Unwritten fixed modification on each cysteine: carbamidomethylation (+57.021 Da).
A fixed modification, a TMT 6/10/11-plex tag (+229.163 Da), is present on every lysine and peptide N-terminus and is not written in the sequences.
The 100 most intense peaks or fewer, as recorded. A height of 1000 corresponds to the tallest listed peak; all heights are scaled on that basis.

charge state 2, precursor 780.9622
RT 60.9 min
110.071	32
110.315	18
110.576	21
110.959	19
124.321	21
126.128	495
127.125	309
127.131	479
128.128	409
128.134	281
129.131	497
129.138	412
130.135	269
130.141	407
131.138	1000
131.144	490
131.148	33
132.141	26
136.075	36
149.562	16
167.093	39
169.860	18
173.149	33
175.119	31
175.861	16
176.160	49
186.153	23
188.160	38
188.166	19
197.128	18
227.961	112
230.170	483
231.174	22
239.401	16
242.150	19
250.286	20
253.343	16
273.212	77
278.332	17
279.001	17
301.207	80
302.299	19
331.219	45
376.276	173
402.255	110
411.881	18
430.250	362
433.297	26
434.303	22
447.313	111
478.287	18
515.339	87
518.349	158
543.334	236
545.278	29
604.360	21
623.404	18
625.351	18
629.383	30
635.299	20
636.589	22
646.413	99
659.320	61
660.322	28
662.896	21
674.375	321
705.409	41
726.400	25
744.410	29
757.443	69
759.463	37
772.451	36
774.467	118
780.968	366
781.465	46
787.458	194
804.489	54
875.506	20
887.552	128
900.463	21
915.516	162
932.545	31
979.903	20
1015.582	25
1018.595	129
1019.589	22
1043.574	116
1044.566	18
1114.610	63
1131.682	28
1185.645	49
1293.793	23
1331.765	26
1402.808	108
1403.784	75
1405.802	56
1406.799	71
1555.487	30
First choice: AEIMLQQAAK
Certainty: confident, 99%
PTMs: only the fixed ones; Elemental formula: C63[13C]8H123N15[15N]2O19S; Calculated monoisotopic mass: 1559.9111 Da; Precursor mass error: -0.8 ppm; Intensity explained: 84%; Residues the ladder does not order: none
Assignments:
m/z 131.14: reporter
m/z 129.13: reporter
m/z 126.13: reporter
m/z 131.14: reporter
m/z 230.17: tag ion
m/z 127.13: reporter
m/z 129.14: reporter
m/z 128.13: reporter
m/z 130.14: reporter
m/z 780.97: precursor++
m/z 430.25: b2
m/z 674.38: b4
m/z 127.13: reporter
m/z 128.13: reporter
m/z 130.14: reporter
m/z 543.33: b3
m/z 787.46: b5
m/z 376.28: y1
m/z 915.52: b6
m/z 518.35: y3
m/z 1018.60: y7
m/z 887.55: y6
m/z 774.47: y5
m/z 1043.57: b7
m/z 447.31: y2
m/z 402.26: a2
m/z 646.41: y4
m/z 515.34: a3
m/z 301.21: b1
m/z 273.21: a1
m/z 757.44: y5-NH3
m/z 1114.61: b8
m/z 1185.65: b9
m/z 781.47: precursor++ iso1
m/z 759.46: a5
m/z 772.45: precursor-NH3++
m/z 131.15: reporter
m/z 629.38: y4-NH3
m/z 1131.68: y8
m/z 132.14: reporter iso1
m/z 1015.58: a7
m/z 231.17: tag ion iso1
m/z 242.15: internal LQ

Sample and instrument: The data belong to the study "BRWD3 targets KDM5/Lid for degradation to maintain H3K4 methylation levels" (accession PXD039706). Sampled organism(s): Drosophila melanogaster. Experimental condition: material: embryos; time: 18-24 h after egg laying; extract: anti-HA immunoprecipitation; mixed conditions: BRWD3-HA IP and Oregon-R control IP, 3 replicates each. The digesting enzyme was trypsin. Precursors were fragmented using HCD; instrument: Orbitrap Fusion.